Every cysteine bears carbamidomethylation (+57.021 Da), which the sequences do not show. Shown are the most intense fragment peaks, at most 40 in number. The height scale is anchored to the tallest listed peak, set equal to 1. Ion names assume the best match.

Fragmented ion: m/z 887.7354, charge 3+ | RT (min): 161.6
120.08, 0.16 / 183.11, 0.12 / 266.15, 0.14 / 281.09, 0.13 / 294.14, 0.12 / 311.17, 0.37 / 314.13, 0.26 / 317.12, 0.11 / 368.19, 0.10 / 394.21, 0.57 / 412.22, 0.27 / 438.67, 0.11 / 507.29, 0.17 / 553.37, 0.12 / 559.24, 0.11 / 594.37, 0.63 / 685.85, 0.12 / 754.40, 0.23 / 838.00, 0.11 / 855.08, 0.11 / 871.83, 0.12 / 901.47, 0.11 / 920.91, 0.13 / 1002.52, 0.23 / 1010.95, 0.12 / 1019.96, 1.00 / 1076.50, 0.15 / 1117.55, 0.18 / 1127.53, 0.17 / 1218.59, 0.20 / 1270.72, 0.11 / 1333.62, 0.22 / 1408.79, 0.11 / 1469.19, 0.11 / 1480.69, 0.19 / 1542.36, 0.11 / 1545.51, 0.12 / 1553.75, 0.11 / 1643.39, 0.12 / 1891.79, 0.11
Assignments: 594.37 -> y5; 754.40 -> y6 +C; 901.47 -> y7 +F; 1002.52 -> y8 +T; 1117.55 -> y9 +D; 1218.59 -> y10 +T; 1333.62 -> y11 +D; 1480.69 -> y12 +F; 920.91 -> y16^2; 1019.96 -> y18^2 +PT; 1076.50 -> y19^2 +L; 281.09 -> b2 +S[+79.9663]L; 1010.95 -> y18-18^2; 183.11 -> b2-98; 311.17 -> b3-98; 412.22 -> b4-98; 855.08 -> precursor-98^3; 314.13 -> internal PTD; 559.24 -> internal PTDSSA; 120.08 -> immonium F
Proposed sequence: S[+79.9663]LQTLPTDSSAFDTDTFCPPRPK 99%
Modifications: phosphorylation on S1; Molecular formula: C112H174N29O42PS; Theoretical neutral mass: 2660.1829 Da; Error: +0.5 ppm; Share of listed intensity explained: 63%; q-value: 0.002; Protein's organism: Mus musculus; Measured neutral mass: 2660.184 Da

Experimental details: Organism(s): Mus musculus. Sample details: material: cerebellar neural progenitor cells (primary culture); extract: phosphopeptides. Enzyme: trypsin. Mass spectrometer used: LTQ Orbitrap Elite.